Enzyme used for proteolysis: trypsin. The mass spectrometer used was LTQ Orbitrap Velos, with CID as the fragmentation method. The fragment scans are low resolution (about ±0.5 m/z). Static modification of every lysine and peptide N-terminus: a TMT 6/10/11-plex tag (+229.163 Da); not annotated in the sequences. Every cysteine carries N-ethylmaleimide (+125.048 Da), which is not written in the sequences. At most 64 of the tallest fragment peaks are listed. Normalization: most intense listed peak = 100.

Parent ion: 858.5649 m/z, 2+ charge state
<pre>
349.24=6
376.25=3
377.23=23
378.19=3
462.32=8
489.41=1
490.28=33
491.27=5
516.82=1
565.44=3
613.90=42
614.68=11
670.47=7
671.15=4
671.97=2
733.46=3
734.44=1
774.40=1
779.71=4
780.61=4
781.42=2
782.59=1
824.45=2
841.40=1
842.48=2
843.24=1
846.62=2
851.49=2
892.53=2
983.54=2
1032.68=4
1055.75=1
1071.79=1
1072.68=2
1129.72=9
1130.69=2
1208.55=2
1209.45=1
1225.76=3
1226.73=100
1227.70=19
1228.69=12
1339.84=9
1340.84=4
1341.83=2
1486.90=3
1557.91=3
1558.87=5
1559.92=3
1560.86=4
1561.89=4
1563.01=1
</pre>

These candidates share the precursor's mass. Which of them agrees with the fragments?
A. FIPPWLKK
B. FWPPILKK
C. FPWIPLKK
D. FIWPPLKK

It's A: FIPPWLKK. Matching the b and y ions to the spectrum gives 15 for A, 9 for B, 9 for C and 12 for D.

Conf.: very high
Assigned peaks:
y6+ 1226.73
y6++ 613.90
b2+ 490.28
b1+ 377.23
y6+ 13C 1227.70
y5+ 1129.72
y7+ 1339.84
a2+ 462.32
y7++ 670.47
a1+ 349.24
b2+ 13C 491.27
y4+ 1032.68
b7+ 1340.84
b1+ 13C 378.19
y2+ 733.46
y1+ 376.25
y5++ 565.44
y3+ 846.62
b6+ 983.54
y5+ 13C 1130.69
b7+ 13C 1341.83
y2+ 13C 734.44